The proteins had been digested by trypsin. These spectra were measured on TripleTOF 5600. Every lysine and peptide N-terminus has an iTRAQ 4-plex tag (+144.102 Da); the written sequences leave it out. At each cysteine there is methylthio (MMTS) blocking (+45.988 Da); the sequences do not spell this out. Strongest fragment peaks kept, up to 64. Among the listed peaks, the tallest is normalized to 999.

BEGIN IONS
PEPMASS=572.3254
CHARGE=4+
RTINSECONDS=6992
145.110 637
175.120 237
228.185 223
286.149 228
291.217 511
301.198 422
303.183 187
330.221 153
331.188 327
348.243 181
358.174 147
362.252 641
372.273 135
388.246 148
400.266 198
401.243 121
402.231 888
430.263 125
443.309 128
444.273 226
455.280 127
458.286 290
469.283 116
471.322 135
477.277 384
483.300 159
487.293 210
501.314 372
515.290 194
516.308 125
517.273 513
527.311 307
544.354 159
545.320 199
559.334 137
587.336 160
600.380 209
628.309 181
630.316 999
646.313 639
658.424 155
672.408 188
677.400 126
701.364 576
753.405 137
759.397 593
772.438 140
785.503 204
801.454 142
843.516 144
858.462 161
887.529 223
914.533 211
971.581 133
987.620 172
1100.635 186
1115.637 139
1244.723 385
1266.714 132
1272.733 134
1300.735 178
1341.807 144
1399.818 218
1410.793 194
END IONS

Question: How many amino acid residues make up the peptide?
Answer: It has 18 residues.

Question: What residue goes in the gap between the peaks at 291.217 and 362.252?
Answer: The spacing comes out at 71.035. That corresponds to alanine (A), residue mass 71.037.

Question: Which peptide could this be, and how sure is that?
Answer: AEGIDAVEVKVPLSIDAK
ID confidence: very likely

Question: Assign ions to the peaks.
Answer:
b5	630.316
y2	362.252
tag ion	145.110
b6	701.364
y1	291.217
y3	477.277
internal-EVK	501.314
y7++	444.273
y7	887.529
b11	1399.818
internal-VEVK	600.380
b4	515.290
b10	1300.735
y16++	971.581
y5	677.400

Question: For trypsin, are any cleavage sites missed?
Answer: Cleavage did not occur after K10; the total is 1.